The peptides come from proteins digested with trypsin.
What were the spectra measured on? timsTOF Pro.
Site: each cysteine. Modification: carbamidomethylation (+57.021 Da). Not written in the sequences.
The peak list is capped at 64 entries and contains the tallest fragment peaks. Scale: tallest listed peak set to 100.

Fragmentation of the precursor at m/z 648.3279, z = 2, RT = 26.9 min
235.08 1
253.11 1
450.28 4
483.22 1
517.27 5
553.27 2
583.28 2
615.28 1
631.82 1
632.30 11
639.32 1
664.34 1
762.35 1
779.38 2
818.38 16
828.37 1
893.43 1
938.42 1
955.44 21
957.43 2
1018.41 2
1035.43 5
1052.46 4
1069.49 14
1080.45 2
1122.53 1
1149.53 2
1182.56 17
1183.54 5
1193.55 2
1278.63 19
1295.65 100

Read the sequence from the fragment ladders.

A neutral mass of 1294.641 Da follows from the precursor at m/z 648.3279 with charge 2+.

With water plus a proton (19.018) as the starting point, the y ladder from the C-terminus reads:
y ion 517.27: +498.25 = a gap, not read here
y ion 632.30: +115.03 = D
y ion 818.38: +186.08 = W
y ion 955.44: +137.06 = H
y ion 1069.49: +114.05 = N
y ion 1182.56: +113.07 = L/I
Remainder from the last y ion to MH+: 113.09 = L/I

b ions in order from the N-terminus, measured from a proton (1.007):
b ion 779.38: +778.37 = a gap, not read here
b ion 893.43: +114.05 = N
End of the b ladder to MH+ - H2O: 384.21 = a gap, not read here

Combined: LLNHWDN<384.21>. These steps give only the mass of each gap. L is written for L/I.

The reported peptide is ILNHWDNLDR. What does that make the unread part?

LDR accounts for the 384.21 gap (calc. 384.212).
The whole peptide comes to 1294.642 Da, against 1294.641 measured.

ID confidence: firm, 99%
Marked peaks: 517.27 y4+, 583.28 y9-NH3++, 615.28 y5-NH3+, 632.30 y5+, 639.32 precursor-H2O++, 762.35 b6-NH3+, 779.38 b6+, 818.38 y6+, 893.43 b7+, 938.42 y7-NH3+, 955.44 y7+, 1052.46 y8-NH3+, 1069.49 y8+, 1182.56 y9+, 1295.65 precursor+